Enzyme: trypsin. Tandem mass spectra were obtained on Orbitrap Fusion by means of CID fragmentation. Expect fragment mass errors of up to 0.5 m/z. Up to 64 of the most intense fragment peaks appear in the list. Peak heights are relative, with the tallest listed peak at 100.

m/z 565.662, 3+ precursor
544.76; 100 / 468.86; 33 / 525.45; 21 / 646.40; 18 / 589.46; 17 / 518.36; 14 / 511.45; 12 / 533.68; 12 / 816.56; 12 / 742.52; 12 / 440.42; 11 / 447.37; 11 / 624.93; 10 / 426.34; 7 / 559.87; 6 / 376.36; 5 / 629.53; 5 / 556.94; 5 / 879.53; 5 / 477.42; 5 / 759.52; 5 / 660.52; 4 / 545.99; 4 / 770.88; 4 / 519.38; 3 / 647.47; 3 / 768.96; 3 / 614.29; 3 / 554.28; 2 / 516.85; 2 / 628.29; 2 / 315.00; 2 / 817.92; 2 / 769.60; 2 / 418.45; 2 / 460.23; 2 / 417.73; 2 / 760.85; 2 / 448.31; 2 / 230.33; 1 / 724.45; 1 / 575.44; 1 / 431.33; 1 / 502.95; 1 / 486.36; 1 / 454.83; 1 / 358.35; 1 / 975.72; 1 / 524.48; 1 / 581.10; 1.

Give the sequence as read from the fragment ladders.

The neutral mass is 1693.964 Da for the 3+ precursor at m/z 565.662.

Reading from the C-terminal end, the y series starts at water plus a proton (19.018):
y1 376.36: +357.34 = K(+229.16)
y2 447.37: +71.01 = A
y3 518.36: +70.99 = A
y4 646.40: +128.04 = Q
y5 759.52: +113.12 = L/I
y6 816.56: +57.04 = G
Delta (MH+ - last y): 878.41 = an unresolved gap

b series, read from the N-terminus, beginning at a proton (1.007):
b2 486.36: +485.35 = a mass that would fit Q + Q, after taking off the terminal +229.16
b3 614.29: +127.93 = Q
b5 879.53: +265.24 = a mass that would fit H + Q

That gives (485.35 Da)Q(265.24 Da)GLQAAK[TMT6plex]; these steps do not settle the rest. I and L are not distinguished.

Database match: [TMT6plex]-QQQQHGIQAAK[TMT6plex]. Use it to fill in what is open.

- [TMT6plex]-QQ: calculated 485.280, observed 485.35
- QH: calculated 265.117, observed 265.24
Total: 1693.963 Da calculated, 1693.964 Da from the precursor.

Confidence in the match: confident, 99%
What each peak is: y1 376.36; b5++ 440.42; y2 447.37; y2 isotope 448.31; b6++ 468.86; y7++ 477.42; b2 486.36; y3 518.36; y3 isotope 519.38; b7++ 525.45; p-H2O+++ 559.87; b8++ 589.46; b3 614.29; b9++ 624.93; y4-NH3 629.53; y4 646.40; y4 isotope 647.47; b4 or y5-NH3 742.52; y5 759.52; y6 816.56; b5 879.53